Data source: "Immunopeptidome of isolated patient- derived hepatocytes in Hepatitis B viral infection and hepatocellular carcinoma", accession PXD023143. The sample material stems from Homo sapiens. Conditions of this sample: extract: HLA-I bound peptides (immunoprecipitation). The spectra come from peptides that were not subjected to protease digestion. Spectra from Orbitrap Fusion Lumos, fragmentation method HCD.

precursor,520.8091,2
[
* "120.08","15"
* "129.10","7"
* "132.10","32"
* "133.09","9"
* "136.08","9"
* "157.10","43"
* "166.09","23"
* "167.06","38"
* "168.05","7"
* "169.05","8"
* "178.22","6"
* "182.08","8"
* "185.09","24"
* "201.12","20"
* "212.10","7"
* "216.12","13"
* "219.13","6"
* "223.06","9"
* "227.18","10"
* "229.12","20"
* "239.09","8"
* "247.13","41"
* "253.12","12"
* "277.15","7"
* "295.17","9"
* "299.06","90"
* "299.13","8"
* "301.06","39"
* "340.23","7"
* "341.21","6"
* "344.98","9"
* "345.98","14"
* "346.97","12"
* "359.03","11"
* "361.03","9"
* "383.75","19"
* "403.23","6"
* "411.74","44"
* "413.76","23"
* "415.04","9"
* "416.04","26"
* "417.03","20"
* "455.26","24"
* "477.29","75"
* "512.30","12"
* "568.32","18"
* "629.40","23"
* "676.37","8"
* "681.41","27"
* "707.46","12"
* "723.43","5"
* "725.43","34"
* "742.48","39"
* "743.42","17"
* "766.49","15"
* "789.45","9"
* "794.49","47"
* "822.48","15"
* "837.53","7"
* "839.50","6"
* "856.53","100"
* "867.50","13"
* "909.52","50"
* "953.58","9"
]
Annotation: 132.10 is y_1 +L, 247.13 is y_2 +D, 629.40 is y_5 +RLL, 742.48 is y_6 +L, 856.53 is y_7 +N, 953.58 is y_8 +P, 477.29 is y_8^2, 185.09 is b_2 +SP, 299.13 is b_3 +N, 568.32 is b_5 +LR, 681.41 is b_6 +L, 341.21 is b_6^2, 794.49 is b_7 +L, 909.52 is b_8 +D, 455.26 is b_8^2, 229.12 is y_2-H2O, 839.50 is y_7-NH3, 157.10 is a_2, 766.49 is a_7, 512.30 is precursor-NH3^2, 212.10 is PN internal, 227.18 is LL internal, 707.46 is PNLRLL internal
Ranked matches:
  SPNLRLLDL (prob. 0.99)
Elemental formula: C46H81N13O14; Monoisotopic mass: 1039.6026 Da; Intensity explained: 50%; Protein match: F-box/LRR-repeat protein 6 (FBXL6, Q8N531); Observed mass: 1039.604 Da